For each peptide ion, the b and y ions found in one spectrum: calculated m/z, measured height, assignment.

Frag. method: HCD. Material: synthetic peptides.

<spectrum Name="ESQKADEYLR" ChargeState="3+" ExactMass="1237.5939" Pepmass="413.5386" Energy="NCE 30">
<m_z>175.1190 217.0819 226.1368 237.1214 288.2030 447.7376 451.2664 580.3090 695.3359 766.3730 894.4680</m_z>
<rel_int>70 2 3 2 100 15 85 42 29 35 7</rel_int>
<ann>"y1" "b2" "y3++" "b4++" "y2" "y7++" "y3" "y4" "y5" "y6" "y7"</ann>
</spectrum>

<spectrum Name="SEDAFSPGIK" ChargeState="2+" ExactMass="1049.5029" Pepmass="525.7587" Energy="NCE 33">
<m_z>147.1128 217.0819 251.1552 260.1969 317.2183 324.6894 332.1089 360.2080 403.1460 414.2711 482.2427 501.3031 550.2144 648.3715 719.4086 834.4356 963.4782</m_z>
<rel_int>9 91 1 3 4 1 58 1 11 75 1 46 1 43 30 100 2</rel_int>
<ann>"y1" "b2" "y5++" "y2" "y3" "y6++" "b3" "y7++" "b4" "y4" "y9++" "y5" "b5" "y6" "y7" "y8" "y9"</ann>
</spectrum>

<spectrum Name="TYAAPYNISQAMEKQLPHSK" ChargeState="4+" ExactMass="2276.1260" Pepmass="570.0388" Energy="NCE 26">
<m_z>147.1128 234.1448 265.1183 336.1554 407.1925 419.2507 461.9065 468.2565 483.7720 499.6012 504.2453 549.2922 581.3406 584.8108 624.3209 647.9999 648.8401 667.3086 692.3561 709.3992 748.8981 781.3515 805.9196 837.4941 887.4512 935.9777 966.5367 1097.5771 1168.6143</m_z>
<rel_int>4 3 25 21 16 3 3 15 2 4 15 4 3 12 95 14 15 8 100 4 32 21 36 2 9 13 3 2 2</rel_int>
<ann>"y1" "y2" "b2" "b3" "b4" "y7++" "y12+++" "y4" "y8++" "y13+++" "b5" "y9++" "y5" "y10++" "y16+++" "y17+++" "y11++" "b6" "y12++" "y6" "y13++" "b7" "y14++" "y7" "y15++" "y16++" "y8" "y9" "y10"</ann>
</spectrum>

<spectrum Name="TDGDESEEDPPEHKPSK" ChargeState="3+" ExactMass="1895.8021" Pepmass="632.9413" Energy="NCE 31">
<m_z>147.1128 217.0819 274.1034 331.1976 389.1303 411.7271 459.2926 460.2534 517.7669 518.1729 596.3515 646.8095 690.3255 734.2475 754.8468 812.3603 822.4468 840.8710 898.3845 919.4996 978.3171</m_z>
<rel_int>4 28 5 19 7 8 5 100 3 6 4 7 19 3 11 3 5 43 14 48 6</rel_int>
<ann>"y1" "b2" "b3" "y3" "b4" "y7++" "y4" "y8++" "y9++" "b5" "y5" "y11++" "y12++" "b7" "y13++" "y14++" "y7" "y15++" "y16++" "y8" "b9"</ann>
</spectrum>

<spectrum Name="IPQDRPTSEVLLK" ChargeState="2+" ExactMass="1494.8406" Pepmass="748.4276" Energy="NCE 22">
<m_z>147.1128 260.1969 373.2809 454.2296 472.3493 521.8164 562.2908 610.3307 618.8328 643.3591 675.3748 691.8856 1024.5059 1042.6255 1123.5742 1236.6583 1349.7423</m_z>
<rel_int>35 42 18 21 23 40 56 10 100 11 58 42 24 15 21 52 35</rel_int>
<ann>"y1" "y2" "y3" "b4" "y4" "y9++" "b10++" "b5" "b11++" "y11++" "b12++" "y12++" "b9" "y9" "b10" "b11" "b12"</ann>
</spectrum>